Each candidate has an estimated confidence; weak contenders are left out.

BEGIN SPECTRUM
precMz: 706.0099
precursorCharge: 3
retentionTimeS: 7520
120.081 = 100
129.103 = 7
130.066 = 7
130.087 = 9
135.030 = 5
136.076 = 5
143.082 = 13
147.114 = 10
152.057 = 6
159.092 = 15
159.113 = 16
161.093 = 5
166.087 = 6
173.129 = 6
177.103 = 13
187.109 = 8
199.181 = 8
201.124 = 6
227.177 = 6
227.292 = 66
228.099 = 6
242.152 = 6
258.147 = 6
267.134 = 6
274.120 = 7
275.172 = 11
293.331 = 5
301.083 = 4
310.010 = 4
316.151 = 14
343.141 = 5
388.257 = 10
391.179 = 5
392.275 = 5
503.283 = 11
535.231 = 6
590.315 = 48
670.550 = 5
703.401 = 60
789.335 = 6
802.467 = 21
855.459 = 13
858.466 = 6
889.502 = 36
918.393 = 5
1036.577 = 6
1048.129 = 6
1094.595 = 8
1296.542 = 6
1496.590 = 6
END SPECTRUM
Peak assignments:
120.08: immonium F
129.10: y_1-H2O+
130.09: y_1-NH3+
147.11: y_1+
159.09: immonium W
159.11: internal SV-CO
161.09: a_2+
173.13: internal LS-CO
187.11: internal SV
201.12: internal LS
228.10: b_3-H2O+
242.15: internal LQ
258.15: y_2-NH3+
275.17: y_2+
316.15: internal LSD
388.26: y_3+
391.18: internal WGF
503.28: y_4+
590.32: y_5+
703.40: y_6+
789.34: b_8+
802.47: y_7+
889.50: y_8+
918.39: b_9-H2O+
1036.58: y_9+
1296.54: b_13-H2O+
Top hit: STGGWGWGFSGFSVLSDLQK, 0.99
Calculated mass: 2115.0062 Da
Cleavages seen: 10 of 19
Observed mass: 2115.008 Da
Residues whose order the peaks leave open: S1-G8, F9-G11

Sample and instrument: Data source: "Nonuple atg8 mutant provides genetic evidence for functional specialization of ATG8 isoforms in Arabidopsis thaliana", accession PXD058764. The sample under study is from Arabidopsis thaliana. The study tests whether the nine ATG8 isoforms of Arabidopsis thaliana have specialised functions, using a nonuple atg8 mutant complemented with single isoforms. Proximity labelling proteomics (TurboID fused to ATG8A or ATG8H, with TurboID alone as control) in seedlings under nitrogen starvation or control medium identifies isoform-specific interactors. Seedlings in ½ MS or nitrogen-free ½ MS overnight, 50 µM biotin 1 h; streptavidin pull-down, on-bead trypsin digestion; nanoLC C18 120 min gradient, Orbitrap Exploris 480 DDA with FAIMS (CV −45/−60/−75 V). Recorded for this sample: strain: Col-0; material: seedlings, 7-day-old; extract: streptavidin pull-down of biotinylated proteins, on-bead trypsin digest. The protease here was trypsin. Spectra were acquired by HCD fragmentation; the instrument was Orbitrap Exploris 480.